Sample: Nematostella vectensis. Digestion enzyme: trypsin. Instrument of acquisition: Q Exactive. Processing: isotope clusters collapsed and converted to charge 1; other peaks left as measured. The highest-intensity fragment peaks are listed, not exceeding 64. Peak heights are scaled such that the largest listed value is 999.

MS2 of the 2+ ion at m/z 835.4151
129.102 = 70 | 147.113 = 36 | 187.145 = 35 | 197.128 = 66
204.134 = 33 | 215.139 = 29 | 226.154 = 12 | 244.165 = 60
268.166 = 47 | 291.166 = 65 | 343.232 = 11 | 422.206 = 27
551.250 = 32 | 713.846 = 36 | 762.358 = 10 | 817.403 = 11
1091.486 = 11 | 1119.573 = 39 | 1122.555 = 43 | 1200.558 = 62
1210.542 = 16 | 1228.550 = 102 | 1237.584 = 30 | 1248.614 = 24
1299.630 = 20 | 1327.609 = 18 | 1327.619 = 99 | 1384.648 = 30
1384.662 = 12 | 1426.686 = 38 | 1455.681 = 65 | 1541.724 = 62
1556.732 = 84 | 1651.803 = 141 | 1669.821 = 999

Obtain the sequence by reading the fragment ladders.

Converting the precursor at m/z 835.4151 (2+) to neutral mass gives 1668.816 Da.

y ladder, read from the C-terminal end, beginning with water plus a proton (19.018):
y1 147.113: +128.095 = K
y2 204.134: +57.021 = G
y3 291.166: +87.032 = S
y4 422.206: +131.040 = M
y5 551.250: +129.044 = E
y? 1122.555: +571.305 = an unassigned stretch
y? 1237.584: +115.029 = D
y? 1384.648: +147.064 = F
y? 1455.681: +71.033 = A
y? 1556.732: +101.051 = T
Interval from the last y ion to the full peptide (MH+): 113.09 = L/I

b ladder as read from the N-terminus, with a proton (1.007) as the base:
b2 215.139: +214.132 = possibly L/I + T
b? 1119.573: +904.434 = an unassigned stretch
b? 1248.614: +129.041 = E

From these steps alone: LTAFD[gap 571.305]EMSGK. Each L may be isoleucine.

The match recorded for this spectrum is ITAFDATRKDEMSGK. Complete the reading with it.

ATRKD accounts for the 571.305 gap (calc. 571.308).
Peptide mass: 1668.814 Da (calculated).

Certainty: very high, 99%
Labelled peaks:
y1-H2O: 129.102
y1: 147.113
a2: 187.145
b2-H2O: 197.128
y2: 204.134
b2: 215.139
b3-H2O: 268.166
y3: 291.166
y4: 422.206
y5: 551.250
b14++: 762.358
b10: 1119.573
y10: 1122.555
y11: 1237.584
b11: 1248.614
y12: 1384.648
y13: 1455.681
y14: 1556.732
prec: 1669.821